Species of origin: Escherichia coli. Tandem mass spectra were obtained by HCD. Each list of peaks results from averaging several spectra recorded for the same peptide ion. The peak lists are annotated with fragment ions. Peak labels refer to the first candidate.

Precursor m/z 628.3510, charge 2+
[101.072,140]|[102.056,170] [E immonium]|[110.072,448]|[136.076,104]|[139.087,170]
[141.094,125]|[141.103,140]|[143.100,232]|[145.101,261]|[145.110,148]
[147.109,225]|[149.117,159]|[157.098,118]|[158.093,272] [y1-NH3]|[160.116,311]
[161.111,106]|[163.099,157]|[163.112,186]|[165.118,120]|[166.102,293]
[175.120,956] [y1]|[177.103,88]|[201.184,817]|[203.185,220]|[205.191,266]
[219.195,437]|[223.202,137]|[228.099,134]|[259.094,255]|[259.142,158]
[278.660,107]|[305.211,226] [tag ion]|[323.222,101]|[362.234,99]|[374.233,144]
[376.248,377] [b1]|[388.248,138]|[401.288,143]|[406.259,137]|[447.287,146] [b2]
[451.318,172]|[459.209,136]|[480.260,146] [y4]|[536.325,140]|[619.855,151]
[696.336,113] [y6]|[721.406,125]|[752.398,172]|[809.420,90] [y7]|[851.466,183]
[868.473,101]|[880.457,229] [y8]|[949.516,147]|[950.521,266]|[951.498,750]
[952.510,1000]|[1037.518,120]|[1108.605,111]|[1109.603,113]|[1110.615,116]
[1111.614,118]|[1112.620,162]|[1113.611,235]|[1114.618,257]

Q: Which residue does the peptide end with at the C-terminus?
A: The residue is arginine (R).

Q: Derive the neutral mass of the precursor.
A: 1254.687 Da; that is (m/z − 1.00728) times 2.

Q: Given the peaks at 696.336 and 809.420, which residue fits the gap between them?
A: gap=113.084; residue=leucine or isoleucine (L/I); residue mass=113.084

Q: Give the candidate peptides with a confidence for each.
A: [iTRAQ8plex]-AALSEFTGR (99%)

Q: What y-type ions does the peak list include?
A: y1, y4, y6, y7 and y8.

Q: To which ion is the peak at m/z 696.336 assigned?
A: mz=696.336; ion=y6; description=the last 6 residues (SEFTGR), charge 1+

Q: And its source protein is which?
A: Respiratory nitrate reductase 1 alpha chain (narG, P09152), residues 973 to 981.

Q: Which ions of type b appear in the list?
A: b1 and b2.